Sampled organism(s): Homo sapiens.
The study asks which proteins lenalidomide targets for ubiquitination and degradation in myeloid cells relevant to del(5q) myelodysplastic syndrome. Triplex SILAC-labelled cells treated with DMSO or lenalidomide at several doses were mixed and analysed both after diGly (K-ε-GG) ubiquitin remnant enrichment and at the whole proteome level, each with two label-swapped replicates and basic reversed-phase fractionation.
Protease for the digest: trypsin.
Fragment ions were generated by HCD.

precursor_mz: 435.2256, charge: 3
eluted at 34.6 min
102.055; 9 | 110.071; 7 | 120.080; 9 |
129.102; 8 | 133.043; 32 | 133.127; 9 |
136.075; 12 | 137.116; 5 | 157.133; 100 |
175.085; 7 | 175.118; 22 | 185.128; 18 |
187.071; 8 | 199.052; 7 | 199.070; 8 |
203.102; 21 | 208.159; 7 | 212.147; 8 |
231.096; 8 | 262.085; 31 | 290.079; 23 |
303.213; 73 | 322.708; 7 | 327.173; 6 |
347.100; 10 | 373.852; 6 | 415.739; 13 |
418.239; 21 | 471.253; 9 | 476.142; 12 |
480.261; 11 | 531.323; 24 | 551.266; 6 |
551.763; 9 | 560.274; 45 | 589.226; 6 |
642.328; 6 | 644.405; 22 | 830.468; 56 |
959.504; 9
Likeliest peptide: ALC(cam)EGEIIDKR
Conf.: 0.99
Alternatives: -
Mods: carbamidomethylation on C3 | Molecular formula: C54H94N16O19S | Calculated mass: 1302.6602 Da | Intensity explained: 81% | From protein: Structural maintenance of chromosomes protein 5 (SMC5, Q8IY18) | Protein positions: 415-425 | Measured neutral mass: 1302.655 Da | Order not fixed by the main ion series: A1-L2, G5-E6
What each peak is: y1 175.118 | y2 303.213 | y3 418.239 | y4 531.323 | y5 644.405 | y5^2 322.708 | y7 830.468 | y7^2 415.739 | y8 959.504 | y8^2 480.261 | y9^2 560.274 | y9^3 373.852 | b2 185.128 | y8-H2O^2 471.253 | y9-H2O^2 551.266 | y9-NH3^2 551.763 | a2 157.133 | internal EG 187.071 | internal C(cam)E-CO 262.085 | internal C(cam)E 290.079 | internal C(cam)EG 347.100 | internal C(cam)EGE 476.142 | imm E 102.055 | imm C(cam) 133.043